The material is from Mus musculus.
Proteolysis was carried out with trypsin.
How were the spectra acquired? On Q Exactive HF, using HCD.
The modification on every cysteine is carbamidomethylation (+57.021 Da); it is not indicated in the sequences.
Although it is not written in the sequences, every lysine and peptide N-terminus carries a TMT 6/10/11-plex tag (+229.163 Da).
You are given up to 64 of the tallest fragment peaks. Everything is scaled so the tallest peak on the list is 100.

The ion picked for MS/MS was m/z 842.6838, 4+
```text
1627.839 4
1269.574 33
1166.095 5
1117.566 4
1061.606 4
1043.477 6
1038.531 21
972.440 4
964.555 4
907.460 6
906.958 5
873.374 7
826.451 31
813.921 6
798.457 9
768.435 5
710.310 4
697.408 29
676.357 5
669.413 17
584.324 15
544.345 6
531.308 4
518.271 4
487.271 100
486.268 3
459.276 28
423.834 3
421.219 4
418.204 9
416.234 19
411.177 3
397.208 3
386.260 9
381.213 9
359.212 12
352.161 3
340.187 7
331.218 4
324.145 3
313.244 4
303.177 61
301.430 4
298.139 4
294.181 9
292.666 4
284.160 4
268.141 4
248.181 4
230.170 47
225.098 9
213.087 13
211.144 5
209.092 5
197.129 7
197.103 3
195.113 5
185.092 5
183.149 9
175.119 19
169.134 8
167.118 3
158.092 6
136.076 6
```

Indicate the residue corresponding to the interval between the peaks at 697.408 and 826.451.
The residue mass of glutamate (E) is 129.043, which matches the gap of 129.043.

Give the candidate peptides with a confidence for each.
EGAPIEPDPPVSHWKPEAVYYEDGAR, 99%

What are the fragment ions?
- Y immonium, 136.076
- y1-NH3, 158.092
- PP-CO internal, 167.118
- PV-CO internal, 169.134
- y1, 175.119
- PI-CO internal, 183.149
- PD-CO internal, 185.092
- PP internal, 195.113
- SH-CO internal, 197.103
- PV internal, 197.129
- PI internal, 211.144
- PD internal, 213.087
- SH internal, 225.098
- cleaved tag, 230.170
- PVS internal, 284.160
- PPV internal, 294.181
- PEA internal, 298.139
- y3, 303.177
- HW internal, 324.145
- a1, 331.218
- PIE internal, 340.187
- b1, 359.212
- PPVS internal, 381.213
- PEAV internal, 397.208
- SHW internal, 411.177
- b2, 416.234
- y4, 418.204
- PVSH internal, 421.219
- a3, 459.276
- b3, 487.271
- PPVSH internal, 518.271
- WK internal, 544.345
- b4, 584.324
- a5, 669.413
- b5, 697.408
- y6, 710.310
- SHWK internal, 768.435
- a6, 798.457
- y12 2+, 813.921
- b6, 826.451
- y7, 873.374
- y13 2+, 906.958
- y13 2+ isotope, 907.460
- PVSHWK internal, 964.555
- y8, 972.440
- b8, 1038.531
- y9, 1043.477
- b9-H2O, 1117.566
- y11, 1269.574

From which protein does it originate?
Isoform 2 of Serine/threonine-protein phosphatase PGAM5, mitochondrial (Pgam5, Q8BX10-2), residues 176 to 201.

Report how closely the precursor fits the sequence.
The error is +4.0 ppm, given a calculated m/z of 842.6804.